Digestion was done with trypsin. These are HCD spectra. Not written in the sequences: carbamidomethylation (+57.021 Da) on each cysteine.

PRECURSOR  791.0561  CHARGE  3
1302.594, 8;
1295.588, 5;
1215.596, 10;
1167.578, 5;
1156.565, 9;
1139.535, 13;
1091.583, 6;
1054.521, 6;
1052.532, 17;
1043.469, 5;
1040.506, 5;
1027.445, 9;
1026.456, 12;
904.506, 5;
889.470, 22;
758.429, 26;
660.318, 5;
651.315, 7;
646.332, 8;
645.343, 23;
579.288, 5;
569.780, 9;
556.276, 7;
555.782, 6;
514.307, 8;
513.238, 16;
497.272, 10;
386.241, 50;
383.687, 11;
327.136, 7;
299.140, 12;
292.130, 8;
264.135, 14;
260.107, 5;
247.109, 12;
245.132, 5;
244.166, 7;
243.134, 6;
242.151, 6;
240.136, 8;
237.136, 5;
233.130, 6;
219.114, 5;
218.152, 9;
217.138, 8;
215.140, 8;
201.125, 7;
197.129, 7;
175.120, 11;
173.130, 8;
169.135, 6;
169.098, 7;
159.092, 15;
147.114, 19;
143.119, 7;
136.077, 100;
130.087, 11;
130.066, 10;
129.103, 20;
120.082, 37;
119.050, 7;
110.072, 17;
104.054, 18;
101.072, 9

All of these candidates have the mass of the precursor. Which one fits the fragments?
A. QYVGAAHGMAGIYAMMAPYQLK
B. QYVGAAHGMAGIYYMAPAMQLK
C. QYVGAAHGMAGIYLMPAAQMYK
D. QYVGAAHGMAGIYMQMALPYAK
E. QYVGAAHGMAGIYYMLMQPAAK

E: QYVGAAHGMAGIYYMLMQPAAK.

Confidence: 99%
Peaks accounted for: 147.114 y1, 218.152 y2, 386.241 y4, 514.307 y5, 645.343 y6, 758.429 y7, 889.470 y8, 1052.532 y9, 1215.596 y10, 292.130 b2, 1043.469 b11, 1156.565 b12, 660.318 b13++, 129.103 y1-H2O, 130.087 y1-NH3, 201.125 y2-NH3, 497.272 y5-NH3, 383.687 b8-H2O++, 1026.456 b11-NH3, 513.238 b11-H2O++, 1139.535 b12-NH3, 569.780 b12-H2O++, 1302.594 b13-NH3, 651.315 b13-H2O++, 101.072 a1, 264.135 a2, 169.098 int PA, 217.138 int ML-CO, 240.136 int PAA, 242.151 int AGI, 245.132 int ML, 260.107 int MQ, 299.140 int YY-CO, 327.136 int YY, 104.054 imm M, 110.072 imm H, 136.077 imm Y